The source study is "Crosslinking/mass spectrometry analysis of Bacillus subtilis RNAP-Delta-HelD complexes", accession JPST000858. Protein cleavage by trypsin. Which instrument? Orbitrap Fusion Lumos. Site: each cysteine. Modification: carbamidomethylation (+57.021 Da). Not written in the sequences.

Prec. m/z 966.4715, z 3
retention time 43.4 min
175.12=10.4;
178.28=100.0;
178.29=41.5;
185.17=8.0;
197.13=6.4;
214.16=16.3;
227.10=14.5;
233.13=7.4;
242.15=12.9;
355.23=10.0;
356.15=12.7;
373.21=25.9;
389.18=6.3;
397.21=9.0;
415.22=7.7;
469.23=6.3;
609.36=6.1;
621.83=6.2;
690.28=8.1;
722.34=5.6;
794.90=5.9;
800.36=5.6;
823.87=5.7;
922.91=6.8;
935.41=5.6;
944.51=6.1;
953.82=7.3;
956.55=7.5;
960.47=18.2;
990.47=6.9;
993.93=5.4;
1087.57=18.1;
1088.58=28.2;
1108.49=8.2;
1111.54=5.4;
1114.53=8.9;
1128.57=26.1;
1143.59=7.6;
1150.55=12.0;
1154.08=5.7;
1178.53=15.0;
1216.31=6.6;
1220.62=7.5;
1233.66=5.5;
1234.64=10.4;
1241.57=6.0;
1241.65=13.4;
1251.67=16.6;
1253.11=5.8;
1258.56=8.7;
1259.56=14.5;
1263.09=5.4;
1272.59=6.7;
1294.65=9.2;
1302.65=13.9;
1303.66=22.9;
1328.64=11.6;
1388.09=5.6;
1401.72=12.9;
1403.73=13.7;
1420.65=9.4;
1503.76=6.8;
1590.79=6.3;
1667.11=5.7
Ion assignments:
373.21 y3
1178.53 y10
1420.65 y12
823.87 y14 2+
1150.55 y20 2+
1328.64 y23 2+
242.15 b2
355.23 b3
1251.67 b11
1114.53 y10-CH4SO
1233.66 b11-H2O
1234.64 b11-NH3
794.90 b14-H2O 2+
214.16 a2
356.15 internal PEE
469.23 internal PEEI
Best hit: QLLQDLGREPTPEEIAEEM(+15.99)DLTPEK (prob. 90%)
PTMs: oxidation on M19
Chemical formula: C123H201N31O47S
Error: -2.9 ppm
Matched intensity: 24%
Cleavages seen: 7 of 24
Observed mass: 2896.393 Da
Residues whose order the peaks leave open: Q1-L2, Q4-D5, L6-T11, P12-E13, E14-I15, A16-T22, P23-K25